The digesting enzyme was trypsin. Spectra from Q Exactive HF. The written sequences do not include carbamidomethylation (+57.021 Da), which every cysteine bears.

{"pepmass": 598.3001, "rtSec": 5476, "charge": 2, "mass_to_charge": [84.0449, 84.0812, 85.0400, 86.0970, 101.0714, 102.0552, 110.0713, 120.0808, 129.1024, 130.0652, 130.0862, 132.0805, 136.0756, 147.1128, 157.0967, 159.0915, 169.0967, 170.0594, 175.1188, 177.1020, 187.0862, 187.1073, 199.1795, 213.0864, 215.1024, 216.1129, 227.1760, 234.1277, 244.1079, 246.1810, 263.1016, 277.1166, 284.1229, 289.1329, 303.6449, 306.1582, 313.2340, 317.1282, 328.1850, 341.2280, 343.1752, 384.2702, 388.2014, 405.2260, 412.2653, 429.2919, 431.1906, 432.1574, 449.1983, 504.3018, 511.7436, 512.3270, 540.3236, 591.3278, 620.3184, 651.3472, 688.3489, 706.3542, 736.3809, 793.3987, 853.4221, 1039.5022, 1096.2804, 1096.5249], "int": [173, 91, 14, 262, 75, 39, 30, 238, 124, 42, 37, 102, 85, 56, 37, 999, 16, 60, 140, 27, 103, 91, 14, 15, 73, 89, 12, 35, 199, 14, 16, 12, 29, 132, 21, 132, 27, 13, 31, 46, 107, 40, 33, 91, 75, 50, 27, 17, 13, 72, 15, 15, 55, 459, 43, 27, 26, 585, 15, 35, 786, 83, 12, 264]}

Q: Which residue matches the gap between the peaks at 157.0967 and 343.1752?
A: The distance between the peaks is 186.0785, which fits the residue mass of tryptophan (W), 186.0793.

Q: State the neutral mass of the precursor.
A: Neutral mass = 2 × (m/z − 1.00728) = 1194.586 Da.

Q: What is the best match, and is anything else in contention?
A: VGWFDSVVMR - 99%

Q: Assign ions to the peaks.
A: 120.0808 imm F | 129.1024 a2 | 157.0967 b2 | 159.0915 imm W | 169.0967 internal-SV-H2O | 175.1188 y1 | 187.1073 internal-SV | 216.1129 internal-GW-CO | 244.1079 internal-GW | 263.1016 internal-FD | 289.1329 y2-NH3 | 306.1582 y2 | 343.1752 b3 | 388.2014 y3-NH3 | 405.2260 y3 | 511.7436 y8-NH3 2+ | 591.3278 y5 | 688.3489 y6-H2O | 706.3542 y6 | 853.4221 y7 | 1039.5022 y8 | 1096.5249 y9

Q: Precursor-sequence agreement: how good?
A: The m/z calculates to 598.3001, so the error is +0.1 ppm.

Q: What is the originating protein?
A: Adenylosuccinate synthetase (purA, Q8DW14), residues 306 to 315.

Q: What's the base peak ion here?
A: m/z 159.0915 is identified as imm W, representing the immonium ion of tryptophan.